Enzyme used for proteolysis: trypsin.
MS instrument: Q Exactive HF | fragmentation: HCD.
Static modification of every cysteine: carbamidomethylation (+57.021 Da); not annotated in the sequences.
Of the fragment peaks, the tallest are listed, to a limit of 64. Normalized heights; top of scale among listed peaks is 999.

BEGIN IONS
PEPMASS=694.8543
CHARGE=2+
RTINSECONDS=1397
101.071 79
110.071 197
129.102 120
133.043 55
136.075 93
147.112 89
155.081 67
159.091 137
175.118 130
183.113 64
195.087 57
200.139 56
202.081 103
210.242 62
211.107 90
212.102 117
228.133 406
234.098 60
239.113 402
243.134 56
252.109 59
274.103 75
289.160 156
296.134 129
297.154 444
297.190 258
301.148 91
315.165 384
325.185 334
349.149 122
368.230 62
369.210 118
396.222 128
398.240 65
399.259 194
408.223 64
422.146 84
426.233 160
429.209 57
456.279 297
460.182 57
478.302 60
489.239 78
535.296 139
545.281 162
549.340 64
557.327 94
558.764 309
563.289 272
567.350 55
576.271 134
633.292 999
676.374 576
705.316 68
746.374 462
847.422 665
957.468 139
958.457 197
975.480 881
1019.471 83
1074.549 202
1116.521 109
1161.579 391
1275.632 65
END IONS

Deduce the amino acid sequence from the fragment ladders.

The precursor appears at m/z 694.8543 with charge 2+; its neutral mass is 1387.694 Da.

y ladder from the C-terminus, baseline water + proton = 19.018:
y1 175.118: +156.100 = R
y2 289.160: +114.042 = N
y4 489.239: +200.079 = a gap that fits A + E (order open)
y5 576.271: +87.032 = S
y6 633.292: +57.021 = G
y7 746.374: +113.082 = L/I
y8 847.422: +101.048 = T
y9 975.480: +128.058 = Q
y10 1074.549: +99.069 = V
y11 1161.579: +87.030 = S
y12 1275.632: +114.053 = N
Beyond the last y ion, up to the whole peptide (MH+): 113.07 = L/I

Reading the b ions from the N-terminus, with a proton (1.007) as the start:
b2 228.133: +227.126 = a gap that fits A + R, or L/I + N, or Q + V (order open)
b3 315.165: +87.032 = S

Sequence with mass gaps: LNSVQTLGS[200.079 Da]NR. L is written for L/I.

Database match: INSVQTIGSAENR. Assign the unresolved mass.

The gap of 200.079 is AE, calculated 200.080.
Its calculated mass is 1387.706 Da, and the precursor gives 1387.694.

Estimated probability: 0.99
What each peak is: 633.292 is y_6, 975.480 is y_9, 847.422 is y_8, 746.374 is y_7, 297.154 is b_3-H2O, 228.133 is b_2, 1161.579 is y_11, 315.165 is b_3, 1074.549 is y_10, 958.457 is y_9-NH3, 289.160 is y_2, 957.468 is y_9-H2O, 576.271 is y_5, 175.118 is y_1, 396.222 is b_4-H2O, 202.081 is internal NS, 301.148 is internal NSV, 211.107 is b_2-NH3, 101.071 is immonium Q, 489.239 is y_4, 1275.632 is y_12, 429.209 is internal NSVQ, 200.139 is a_2